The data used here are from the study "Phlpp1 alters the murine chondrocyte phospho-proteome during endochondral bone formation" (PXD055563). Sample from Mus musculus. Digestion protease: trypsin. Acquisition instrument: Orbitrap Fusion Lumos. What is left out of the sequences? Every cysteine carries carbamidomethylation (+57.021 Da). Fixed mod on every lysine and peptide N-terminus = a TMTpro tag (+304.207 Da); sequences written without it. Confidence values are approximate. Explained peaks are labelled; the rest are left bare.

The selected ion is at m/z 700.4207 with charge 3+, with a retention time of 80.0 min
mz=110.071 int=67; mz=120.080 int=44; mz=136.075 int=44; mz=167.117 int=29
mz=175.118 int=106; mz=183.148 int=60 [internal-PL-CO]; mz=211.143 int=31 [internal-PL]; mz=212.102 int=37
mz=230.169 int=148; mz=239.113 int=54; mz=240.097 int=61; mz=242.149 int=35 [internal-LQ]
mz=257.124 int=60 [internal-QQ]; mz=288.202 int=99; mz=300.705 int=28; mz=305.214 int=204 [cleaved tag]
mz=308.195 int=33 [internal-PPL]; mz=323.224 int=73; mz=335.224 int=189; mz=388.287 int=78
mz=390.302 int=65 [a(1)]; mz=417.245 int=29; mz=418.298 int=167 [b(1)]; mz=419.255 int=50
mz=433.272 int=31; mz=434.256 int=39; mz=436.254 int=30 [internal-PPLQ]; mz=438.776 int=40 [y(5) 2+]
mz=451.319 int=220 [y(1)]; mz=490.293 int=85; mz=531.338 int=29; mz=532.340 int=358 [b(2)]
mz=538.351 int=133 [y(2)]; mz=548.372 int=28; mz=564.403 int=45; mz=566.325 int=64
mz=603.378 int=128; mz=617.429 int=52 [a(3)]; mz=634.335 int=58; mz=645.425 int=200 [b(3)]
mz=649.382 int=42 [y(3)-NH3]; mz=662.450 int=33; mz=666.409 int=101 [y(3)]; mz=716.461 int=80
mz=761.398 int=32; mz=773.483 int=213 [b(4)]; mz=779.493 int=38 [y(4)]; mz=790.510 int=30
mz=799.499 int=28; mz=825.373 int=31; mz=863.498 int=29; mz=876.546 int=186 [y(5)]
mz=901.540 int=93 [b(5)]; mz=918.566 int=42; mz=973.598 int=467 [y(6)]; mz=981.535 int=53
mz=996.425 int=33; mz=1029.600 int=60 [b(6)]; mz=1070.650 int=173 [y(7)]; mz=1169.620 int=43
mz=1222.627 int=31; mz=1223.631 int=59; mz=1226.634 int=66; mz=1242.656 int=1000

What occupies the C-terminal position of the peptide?
That is lysine (K).

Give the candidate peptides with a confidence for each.
INLQQQPPPLQSK
ID confidence: almost certain, 99%